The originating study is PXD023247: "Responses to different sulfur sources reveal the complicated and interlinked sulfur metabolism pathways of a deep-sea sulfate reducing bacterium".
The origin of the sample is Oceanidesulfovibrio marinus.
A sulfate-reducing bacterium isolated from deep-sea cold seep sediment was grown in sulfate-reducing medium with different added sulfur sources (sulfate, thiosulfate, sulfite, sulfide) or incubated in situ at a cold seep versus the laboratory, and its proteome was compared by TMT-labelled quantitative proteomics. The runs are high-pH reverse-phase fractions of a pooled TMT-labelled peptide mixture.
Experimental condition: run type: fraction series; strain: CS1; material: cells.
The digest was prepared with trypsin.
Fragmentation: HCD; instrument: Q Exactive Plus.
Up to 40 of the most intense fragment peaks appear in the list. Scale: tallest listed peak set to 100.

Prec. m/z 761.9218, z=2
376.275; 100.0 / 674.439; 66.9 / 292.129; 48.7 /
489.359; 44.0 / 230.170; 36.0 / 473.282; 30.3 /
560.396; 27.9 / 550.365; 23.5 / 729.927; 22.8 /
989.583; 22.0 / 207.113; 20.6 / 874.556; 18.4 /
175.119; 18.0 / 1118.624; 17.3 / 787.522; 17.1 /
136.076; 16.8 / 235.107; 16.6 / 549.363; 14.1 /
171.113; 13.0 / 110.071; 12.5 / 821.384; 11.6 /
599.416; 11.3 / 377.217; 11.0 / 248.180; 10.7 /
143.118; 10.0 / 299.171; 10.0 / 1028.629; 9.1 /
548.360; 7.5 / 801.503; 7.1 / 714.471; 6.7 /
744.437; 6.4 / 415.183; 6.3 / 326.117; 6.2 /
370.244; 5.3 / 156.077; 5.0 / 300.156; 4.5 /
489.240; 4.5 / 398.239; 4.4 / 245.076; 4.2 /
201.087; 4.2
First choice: AYGLEDSINAIK(tmt), very high, 99%
Modifications: a TMT 6/10/11-plex tag on K12
Elemental formula: C65[13C]4H112N15[15N]O22
Precursor mass error: +3.2 ppm
Intensity explained: 68%
Backbone bonds with an ion: 10 of 11
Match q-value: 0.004
From protein: Glycine betaine/L-proline ABC transporter substrate-binding protein ProX (proX, A0A6P1ZF96)
Location: 176-187
Species: Oceanidesulfovibrio marinus
Precursor neutral mass: 1521.829 Da
Peak annotations: immonium Y (136.076), GL-CO internal (143.118), GL internal (171.113), a2 (207.113), whole tag (230.170), b2 (235.107), ED internal (245.076), b3 (292.129), INA internal (299.171), GLE internal (300.156), y1 (376.275), GLED internal (415.183), y2 (489.359), y3 (560.396), y4 (674.439), y5 (787.522), y6 (874.556), y7 (989.583), y8 (1118.624)